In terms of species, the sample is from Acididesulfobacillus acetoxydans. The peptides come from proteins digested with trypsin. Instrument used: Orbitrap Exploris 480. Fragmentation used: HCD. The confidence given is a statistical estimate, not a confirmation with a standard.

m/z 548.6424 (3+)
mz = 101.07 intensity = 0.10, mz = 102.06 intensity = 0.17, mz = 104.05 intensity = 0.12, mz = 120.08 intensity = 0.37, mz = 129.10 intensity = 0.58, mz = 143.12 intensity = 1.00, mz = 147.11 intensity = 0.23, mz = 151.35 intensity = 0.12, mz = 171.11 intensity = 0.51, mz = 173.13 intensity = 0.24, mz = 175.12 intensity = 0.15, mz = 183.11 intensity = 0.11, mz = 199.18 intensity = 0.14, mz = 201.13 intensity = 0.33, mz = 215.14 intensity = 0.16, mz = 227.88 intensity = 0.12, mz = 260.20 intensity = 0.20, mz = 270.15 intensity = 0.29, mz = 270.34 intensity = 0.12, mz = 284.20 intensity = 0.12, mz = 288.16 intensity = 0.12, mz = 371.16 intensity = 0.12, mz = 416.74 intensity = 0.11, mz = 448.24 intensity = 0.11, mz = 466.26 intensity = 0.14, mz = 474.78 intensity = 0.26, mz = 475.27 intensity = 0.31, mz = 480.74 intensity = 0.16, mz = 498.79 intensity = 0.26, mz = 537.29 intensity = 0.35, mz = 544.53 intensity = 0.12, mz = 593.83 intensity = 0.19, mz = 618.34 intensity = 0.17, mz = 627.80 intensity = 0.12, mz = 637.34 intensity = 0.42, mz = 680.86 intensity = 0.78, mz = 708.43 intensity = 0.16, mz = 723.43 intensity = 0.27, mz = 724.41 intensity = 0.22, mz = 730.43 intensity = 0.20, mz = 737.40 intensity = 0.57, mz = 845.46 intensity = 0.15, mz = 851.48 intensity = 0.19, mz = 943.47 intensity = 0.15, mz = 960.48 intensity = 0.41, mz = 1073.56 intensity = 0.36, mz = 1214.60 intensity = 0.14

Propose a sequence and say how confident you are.
GLLSSLLDDNAREIK
How sure: 99%

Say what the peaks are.
147.11 y1, 260.20 y2, 730.43 y6, 845.46 y7, 960.48 y8, 480.74 y8^2+, 1073.56 y9, 537.29 y9^2+, 593.83 y10^2+, 637.34 y11^2+, 680.86 y12^2+, 737.40 y13^2+, 171.11 b2, 284.20 b3, 129.10 y1-H2O, 943.47 y8-NH3, 143.12 a2, 173.13 internal LS-CO, 183.11 internal LS-H2O, 201.13 internal LS, 270.15 internal LSS-H2O, 288.16 internal LSS, 102.06 Imm-E